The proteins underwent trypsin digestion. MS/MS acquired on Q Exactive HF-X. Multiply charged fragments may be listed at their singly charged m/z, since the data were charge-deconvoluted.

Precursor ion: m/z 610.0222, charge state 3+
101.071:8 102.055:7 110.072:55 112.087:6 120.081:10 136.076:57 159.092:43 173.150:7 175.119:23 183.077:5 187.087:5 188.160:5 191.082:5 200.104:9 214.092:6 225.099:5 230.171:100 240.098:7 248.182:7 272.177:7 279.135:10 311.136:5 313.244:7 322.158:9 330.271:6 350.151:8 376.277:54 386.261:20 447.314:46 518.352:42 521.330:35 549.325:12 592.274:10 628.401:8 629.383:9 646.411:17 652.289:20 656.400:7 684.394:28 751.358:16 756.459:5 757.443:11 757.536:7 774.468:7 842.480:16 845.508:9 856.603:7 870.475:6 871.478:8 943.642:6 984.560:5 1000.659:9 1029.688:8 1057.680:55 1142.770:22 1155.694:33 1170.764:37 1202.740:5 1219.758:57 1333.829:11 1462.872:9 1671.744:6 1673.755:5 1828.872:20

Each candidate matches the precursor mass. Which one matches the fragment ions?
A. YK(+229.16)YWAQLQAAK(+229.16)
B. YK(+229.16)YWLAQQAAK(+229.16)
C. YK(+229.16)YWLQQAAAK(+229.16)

B - YK(+229.16)YWLAQQAAK(+229.16). Matched b and y ions stand at 7 for A, 9 for B and 7 for C.

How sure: 0.99
Annotated peaks:
101.071 imm Q
136.076 imm Y
159.092 imm W
230.171 whole tag
376.277 y1
447.314 y2
518.352 y3
521.330 b2
628.401 y4-H2O
629.383 y4-NH3
646.411 y4
656.400 a3
684.394 b3
757.443 y5-NH3
774.468 y5
842.480 a4
845.508 y6
870.475 b4